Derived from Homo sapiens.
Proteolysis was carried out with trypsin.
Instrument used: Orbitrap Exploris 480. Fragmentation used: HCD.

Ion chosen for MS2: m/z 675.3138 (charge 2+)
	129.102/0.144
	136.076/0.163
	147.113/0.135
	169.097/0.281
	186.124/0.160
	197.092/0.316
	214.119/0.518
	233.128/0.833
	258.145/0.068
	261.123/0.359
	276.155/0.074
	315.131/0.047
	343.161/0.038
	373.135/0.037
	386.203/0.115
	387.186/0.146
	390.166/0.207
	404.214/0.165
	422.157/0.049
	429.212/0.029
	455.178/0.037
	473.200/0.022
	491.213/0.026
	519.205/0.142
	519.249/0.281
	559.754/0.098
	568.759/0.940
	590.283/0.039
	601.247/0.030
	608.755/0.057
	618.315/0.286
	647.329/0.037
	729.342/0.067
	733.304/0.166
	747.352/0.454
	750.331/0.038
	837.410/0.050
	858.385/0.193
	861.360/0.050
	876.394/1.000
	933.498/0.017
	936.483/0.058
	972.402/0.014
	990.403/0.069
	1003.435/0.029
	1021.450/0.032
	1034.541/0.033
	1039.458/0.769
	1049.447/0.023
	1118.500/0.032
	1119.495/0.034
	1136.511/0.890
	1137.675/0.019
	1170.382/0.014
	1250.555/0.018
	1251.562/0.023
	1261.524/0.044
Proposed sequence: VNPYEEVDQEK
Est. probability: 99%
Other contenders: none in contention
Theoretical neutral mass: 1348.6147 Da; Matched intensity: 87%; Bond coverage: 9 of 10; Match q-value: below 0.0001; Protein: Mitochondrial genome maintenance exonuclease 1 (MGME1, Q9BQP7); Measured neutral mass: 1348.613 Da
Peak assignments:
147.113,y1
276.155,y2
404.214,y3
618.315,y5
747.352,y6
876.394,y7
1039.458,y8
1136.511,y9
568.759,y9 2+
1250.555,y10
214.119,b2
129.102,y1-H2O
258.145,y2-H2O
386.203,y3-H2O
387.186,y3-NH3
729.342,y6-H2O
858.385,y7-H2O
1021.450,y8-H2O
1118.500,y9-H2O
559.754,y9-H2O 2+
197.092,b2-NH3
186.124,a2
233.128,internal PY-CO
261.123,internal PY
343.161,internal VDQ
373.135,internal DQE
390.166,internal PYE
422.157,internal YEE
519.205,internal PYEE
733.304,internal PYEEVD
136.076,Imm-Y
1119.495,y9-H2O isotope
1251.562,y10 isotope